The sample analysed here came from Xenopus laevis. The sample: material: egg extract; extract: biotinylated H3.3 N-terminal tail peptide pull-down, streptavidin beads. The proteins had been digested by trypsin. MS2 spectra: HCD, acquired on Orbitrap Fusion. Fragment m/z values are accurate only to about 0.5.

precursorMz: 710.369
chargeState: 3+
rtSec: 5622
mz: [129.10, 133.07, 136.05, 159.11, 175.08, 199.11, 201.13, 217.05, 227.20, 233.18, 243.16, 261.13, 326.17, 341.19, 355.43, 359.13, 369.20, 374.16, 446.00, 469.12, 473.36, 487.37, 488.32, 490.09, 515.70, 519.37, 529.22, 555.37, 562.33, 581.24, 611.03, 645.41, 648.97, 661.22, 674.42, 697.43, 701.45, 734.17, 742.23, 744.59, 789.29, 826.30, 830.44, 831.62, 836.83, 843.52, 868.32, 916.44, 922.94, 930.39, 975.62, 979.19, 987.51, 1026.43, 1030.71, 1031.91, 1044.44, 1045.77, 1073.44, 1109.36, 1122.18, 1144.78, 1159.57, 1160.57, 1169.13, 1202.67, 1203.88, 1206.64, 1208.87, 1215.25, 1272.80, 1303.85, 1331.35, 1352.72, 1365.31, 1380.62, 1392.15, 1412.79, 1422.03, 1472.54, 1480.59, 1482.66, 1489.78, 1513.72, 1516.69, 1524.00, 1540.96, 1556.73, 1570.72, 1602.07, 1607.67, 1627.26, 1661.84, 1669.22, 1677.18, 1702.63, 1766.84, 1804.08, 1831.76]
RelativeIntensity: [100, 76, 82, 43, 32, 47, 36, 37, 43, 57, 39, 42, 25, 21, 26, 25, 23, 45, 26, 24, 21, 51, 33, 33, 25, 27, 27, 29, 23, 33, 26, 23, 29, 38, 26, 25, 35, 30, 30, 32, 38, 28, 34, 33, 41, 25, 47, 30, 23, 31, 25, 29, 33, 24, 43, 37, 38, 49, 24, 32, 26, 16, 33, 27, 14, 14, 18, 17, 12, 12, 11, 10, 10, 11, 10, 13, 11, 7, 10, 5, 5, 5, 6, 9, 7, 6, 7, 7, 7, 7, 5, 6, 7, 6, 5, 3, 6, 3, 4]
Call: LLAALMEDEVGSGENLLGAAR
Probability correct: 99%
Could also be: n/a
Formula: C90H153N25O32S | Theoretical neutral mass: 2128.0834 Da | Bonds covered: 13 of 20
Annotated peaks: y5 at 487.37, a2 at 199.11, y4 at 374.16, b2 at 227.20, y3++ at 159.11, y11 at 1044.44, y10 at 987.51, y1 at 175.08, b7 at 742.23, y18++ at 916.44, y7-NH3 at 697.43, y8 at 843.52, b4 at 369.20, a4 at 341.19, y13 at 1272.80, y15 at 1516.69, y18 at 1831.76